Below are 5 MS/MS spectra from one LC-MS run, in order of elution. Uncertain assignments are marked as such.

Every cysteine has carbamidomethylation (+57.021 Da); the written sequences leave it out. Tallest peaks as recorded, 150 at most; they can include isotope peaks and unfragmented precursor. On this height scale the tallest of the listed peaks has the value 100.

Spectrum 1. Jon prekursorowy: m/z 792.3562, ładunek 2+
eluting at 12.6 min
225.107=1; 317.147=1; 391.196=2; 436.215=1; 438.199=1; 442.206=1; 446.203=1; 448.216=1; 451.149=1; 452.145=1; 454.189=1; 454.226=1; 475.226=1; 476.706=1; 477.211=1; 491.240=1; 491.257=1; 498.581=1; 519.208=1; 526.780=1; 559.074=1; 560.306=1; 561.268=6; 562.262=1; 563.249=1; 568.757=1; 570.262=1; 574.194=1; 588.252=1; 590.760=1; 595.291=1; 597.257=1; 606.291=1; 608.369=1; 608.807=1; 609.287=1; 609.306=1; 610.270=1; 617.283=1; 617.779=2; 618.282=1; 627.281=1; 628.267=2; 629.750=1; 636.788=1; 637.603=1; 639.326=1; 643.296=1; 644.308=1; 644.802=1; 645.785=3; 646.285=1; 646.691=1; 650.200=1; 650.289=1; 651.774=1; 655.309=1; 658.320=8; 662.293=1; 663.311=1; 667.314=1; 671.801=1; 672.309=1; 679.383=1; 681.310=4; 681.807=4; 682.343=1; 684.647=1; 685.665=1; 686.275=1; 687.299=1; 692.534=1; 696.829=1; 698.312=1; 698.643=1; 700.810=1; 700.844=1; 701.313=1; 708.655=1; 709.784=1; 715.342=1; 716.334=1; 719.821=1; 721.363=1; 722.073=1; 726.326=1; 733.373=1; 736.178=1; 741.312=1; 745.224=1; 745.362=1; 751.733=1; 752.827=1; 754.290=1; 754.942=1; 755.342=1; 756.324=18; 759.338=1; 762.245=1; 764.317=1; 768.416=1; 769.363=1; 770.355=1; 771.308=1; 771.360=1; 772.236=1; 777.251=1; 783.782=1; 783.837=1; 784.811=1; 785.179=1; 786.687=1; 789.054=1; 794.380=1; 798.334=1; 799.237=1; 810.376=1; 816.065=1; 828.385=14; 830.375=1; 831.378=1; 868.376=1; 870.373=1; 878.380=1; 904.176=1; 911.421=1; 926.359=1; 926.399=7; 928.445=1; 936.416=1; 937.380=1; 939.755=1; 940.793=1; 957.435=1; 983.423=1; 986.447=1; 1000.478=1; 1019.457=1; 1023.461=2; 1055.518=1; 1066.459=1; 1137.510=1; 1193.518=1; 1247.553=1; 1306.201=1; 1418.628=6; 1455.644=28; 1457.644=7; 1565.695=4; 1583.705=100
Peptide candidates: no reliable match
Measured neutral mass: 1582.698 Da

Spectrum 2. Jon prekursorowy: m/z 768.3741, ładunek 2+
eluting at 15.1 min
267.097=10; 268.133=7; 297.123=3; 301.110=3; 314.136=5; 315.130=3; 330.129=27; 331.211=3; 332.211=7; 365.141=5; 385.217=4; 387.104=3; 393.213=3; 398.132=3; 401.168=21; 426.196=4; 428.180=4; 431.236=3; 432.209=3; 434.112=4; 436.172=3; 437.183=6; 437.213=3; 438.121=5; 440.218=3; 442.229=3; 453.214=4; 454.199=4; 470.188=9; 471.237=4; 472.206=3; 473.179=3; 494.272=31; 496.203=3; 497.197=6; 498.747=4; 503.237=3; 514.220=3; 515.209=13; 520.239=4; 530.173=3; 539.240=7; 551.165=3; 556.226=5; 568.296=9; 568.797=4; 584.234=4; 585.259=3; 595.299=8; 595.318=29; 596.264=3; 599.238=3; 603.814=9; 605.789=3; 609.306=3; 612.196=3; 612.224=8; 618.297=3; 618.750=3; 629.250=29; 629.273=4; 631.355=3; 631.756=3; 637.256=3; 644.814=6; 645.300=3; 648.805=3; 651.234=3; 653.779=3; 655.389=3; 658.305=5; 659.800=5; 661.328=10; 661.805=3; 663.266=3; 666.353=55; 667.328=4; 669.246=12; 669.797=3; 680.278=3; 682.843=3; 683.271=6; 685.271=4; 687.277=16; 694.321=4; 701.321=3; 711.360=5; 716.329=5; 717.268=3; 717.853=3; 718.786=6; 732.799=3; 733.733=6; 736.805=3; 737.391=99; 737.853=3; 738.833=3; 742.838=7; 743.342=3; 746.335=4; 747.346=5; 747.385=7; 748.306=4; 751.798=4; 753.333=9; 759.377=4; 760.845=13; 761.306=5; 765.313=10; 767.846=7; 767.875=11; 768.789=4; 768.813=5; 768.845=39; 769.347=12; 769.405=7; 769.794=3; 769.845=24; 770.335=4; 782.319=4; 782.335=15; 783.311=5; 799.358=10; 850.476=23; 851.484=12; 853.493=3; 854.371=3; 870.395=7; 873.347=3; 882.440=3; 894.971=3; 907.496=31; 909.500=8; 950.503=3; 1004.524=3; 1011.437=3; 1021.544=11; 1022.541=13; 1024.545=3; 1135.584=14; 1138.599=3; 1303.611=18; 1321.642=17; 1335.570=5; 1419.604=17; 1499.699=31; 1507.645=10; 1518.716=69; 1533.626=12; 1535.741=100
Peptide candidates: no confident match
Measured neutral mass: 1534.734 Da

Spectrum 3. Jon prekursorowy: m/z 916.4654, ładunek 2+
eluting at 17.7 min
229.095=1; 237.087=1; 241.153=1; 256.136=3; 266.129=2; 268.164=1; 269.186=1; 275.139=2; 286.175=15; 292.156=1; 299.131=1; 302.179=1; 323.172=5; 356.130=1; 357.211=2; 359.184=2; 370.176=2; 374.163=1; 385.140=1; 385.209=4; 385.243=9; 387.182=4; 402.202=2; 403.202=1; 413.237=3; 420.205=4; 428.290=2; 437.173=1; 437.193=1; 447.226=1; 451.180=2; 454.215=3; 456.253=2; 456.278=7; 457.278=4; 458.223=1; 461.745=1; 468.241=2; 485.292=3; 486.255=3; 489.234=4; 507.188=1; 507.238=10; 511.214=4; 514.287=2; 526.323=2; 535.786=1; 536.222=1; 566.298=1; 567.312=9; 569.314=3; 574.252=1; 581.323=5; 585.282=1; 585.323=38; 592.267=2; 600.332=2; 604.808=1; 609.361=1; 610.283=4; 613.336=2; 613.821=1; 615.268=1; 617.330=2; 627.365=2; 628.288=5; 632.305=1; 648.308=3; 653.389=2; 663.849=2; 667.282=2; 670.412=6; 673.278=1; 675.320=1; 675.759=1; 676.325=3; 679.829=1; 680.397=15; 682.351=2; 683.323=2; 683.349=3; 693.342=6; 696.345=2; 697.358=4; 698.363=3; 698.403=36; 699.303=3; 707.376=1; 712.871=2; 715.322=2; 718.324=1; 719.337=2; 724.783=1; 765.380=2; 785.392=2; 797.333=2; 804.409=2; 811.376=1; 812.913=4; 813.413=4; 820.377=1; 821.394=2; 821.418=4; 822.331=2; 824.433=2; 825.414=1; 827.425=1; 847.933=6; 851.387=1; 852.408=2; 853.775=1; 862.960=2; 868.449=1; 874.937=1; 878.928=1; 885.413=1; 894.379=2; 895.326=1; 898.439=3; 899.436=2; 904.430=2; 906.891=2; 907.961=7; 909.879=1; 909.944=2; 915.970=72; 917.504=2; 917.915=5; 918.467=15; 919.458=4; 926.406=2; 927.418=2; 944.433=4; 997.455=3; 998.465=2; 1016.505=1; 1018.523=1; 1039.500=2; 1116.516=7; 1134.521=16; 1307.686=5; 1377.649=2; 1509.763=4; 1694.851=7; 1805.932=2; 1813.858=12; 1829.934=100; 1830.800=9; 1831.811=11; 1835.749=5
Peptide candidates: no peptide assigned
Measured neutral mass: 1830.916 Da

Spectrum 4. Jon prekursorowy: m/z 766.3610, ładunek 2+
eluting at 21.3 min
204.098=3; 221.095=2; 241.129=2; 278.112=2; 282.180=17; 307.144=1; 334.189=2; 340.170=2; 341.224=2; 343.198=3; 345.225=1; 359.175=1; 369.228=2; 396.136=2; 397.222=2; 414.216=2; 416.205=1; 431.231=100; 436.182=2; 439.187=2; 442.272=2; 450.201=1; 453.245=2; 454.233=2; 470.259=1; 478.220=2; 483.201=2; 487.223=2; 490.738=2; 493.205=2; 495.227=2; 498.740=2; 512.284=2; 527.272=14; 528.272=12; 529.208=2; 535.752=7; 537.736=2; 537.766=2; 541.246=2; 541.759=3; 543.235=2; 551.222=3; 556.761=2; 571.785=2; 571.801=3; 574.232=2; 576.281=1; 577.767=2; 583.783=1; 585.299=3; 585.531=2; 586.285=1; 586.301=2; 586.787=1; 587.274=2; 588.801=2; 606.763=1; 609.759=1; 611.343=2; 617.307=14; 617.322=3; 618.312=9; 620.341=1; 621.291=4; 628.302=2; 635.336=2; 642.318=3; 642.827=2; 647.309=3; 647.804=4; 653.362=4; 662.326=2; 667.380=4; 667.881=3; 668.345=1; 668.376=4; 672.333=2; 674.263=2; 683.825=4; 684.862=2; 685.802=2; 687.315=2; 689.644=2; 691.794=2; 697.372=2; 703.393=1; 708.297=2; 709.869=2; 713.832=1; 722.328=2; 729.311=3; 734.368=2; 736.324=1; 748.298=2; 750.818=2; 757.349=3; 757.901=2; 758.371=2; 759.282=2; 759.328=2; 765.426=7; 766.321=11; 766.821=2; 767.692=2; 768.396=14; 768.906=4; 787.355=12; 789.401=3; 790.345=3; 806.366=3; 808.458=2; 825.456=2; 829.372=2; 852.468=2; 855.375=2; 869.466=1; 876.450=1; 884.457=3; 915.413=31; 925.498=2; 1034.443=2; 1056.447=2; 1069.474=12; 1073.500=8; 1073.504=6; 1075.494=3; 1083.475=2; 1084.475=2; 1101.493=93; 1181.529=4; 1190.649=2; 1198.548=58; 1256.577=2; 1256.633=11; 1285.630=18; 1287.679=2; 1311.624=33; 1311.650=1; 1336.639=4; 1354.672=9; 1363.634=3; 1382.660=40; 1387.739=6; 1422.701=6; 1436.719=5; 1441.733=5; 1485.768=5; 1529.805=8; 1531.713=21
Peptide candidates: unassigned
Measured neutral mass: 1530.707 Da

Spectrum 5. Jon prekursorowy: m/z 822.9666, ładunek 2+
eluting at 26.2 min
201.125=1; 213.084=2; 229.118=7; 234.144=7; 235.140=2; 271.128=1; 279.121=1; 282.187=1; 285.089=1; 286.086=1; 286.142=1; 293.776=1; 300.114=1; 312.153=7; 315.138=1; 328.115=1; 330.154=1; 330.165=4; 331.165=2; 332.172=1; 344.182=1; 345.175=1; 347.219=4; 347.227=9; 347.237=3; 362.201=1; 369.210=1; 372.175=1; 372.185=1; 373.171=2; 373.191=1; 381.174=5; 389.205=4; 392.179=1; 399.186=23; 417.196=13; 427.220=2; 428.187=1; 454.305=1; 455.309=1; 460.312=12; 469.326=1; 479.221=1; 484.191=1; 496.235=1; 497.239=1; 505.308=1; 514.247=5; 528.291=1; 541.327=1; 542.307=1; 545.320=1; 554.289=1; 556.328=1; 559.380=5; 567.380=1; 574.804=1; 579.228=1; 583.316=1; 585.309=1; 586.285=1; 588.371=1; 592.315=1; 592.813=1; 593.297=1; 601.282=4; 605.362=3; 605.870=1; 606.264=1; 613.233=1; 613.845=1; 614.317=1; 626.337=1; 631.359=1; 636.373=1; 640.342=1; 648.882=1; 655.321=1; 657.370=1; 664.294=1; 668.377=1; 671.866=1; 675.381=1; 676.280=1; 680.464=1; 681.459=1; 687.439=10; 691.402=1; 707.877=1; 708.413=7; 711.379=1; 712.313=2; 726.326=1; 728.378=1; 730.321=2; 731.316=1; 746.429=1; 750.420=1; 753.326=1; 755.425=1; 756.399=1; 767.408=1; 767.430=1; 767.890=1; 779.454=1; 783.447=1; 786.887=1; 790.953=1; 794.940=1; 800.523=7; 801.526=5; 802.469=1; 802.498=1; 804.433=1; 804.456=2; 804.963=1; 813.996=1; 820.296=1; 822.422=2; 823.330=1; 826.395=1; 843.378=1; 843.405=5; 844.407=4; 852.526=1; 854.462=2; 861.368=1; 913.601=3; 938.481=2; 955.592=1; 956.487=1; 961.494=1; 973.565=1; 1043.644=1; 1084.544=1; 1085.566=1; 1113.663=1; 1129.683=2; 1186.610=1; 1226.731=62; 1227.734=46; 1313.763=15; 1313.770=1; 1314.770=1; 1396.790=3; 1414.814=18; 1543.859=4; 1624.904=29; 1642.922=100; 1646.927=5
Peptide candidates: no reliable match
Measured neutral mass: 1643.919 Da
Several fragments fit a peptide of similar m/z: VETSPSEIIQVLISK/2 at m/z 821.96, with 229.118: b2; 234.144: y2; 330.165: b3; 347.227: y3; 417.196: b4; 460.312: y4; 559.380: y5; 601.282: b6; 687.439: y6; 730.321: b7; 800.523: y7; 843.405: b8; 1129.683: y10; 1226.731: y11; 1313.770: y12; 1414.814: y13; 1543.859: y14

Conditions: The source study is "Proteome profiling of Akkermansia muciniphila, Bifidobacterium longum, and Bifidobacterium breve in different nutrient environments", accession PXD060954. Organism of origin: Akkermansia muciniphila ATCC BAA-835. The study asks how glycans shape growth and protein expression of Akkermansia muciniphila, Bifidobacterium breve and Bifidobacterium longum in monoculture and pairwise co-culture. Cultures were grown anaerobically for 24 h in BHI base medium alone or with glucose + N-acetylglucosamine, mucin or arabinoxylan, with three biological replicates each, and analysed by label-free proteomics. Recorded for this sample: strain: ATCC BAA-835; treatment: monoculture; medium: BHI base medium; material: cell pellet; time: 24 h. Protein cleavage by trypsin. Spectra from timsTOF Pro.